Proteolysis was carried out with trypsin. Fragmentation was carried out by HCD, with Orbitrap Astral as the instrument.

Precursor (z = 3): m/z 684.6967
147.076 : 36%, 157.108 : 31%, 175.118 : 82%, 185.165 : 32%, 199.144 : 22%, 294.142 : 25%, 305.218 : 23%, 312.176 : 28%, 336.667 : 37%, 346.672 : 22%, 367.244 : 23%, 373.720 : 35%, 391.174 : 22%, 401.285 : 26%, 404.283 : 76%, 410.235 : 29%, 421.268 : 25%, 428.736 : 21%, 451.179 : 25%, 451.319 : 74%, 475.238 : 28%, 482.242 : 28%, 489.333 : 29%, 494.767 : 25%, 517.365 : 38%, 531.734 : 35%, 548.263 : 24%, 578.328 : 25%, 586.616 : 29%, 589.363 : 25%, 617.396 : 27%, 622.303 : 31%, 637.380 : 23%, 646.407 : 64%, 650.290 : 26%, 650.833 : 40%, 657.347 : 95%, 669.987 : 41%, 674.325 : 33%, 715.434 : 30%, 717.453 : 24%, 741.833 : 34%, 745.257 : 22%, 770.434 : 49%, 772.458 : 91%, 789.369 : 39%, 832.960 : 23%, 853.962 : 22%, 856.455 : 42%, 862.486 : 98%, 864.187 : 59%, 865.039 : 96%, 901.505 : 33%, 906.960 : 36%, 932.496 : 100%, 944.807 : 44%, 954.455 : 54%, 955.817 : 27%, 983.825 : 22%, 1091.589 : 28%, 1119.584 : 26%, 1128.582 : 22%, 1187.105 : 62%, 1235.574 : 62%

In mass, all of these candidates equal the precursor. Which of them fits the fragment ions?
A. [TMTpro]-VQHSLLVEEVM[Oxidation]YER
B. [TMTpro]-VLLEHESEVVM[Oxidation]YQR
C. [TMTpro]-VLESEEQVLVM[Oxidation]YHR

C - [TMTpro]-VLESEEQVLVM[Oxidation]YHR. The matched b and y ions number 2 for A, 3 for B and 8 for C.

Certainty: confident
Matched peaks:
175.118  y(1) +R
312.176  y(2) +H
475.238  y(3) +Y
404.283  b(1) +[TMTpro]-V
517.365  b(2) +L
646.407  b(3) +E
862.486  b(5) +SE
1119.584  b(7) +EQ
157.108  y(1)-H2O
657.347  y(5)-CH4SO
715.434  b(4)-H2O
1091.589  a(7)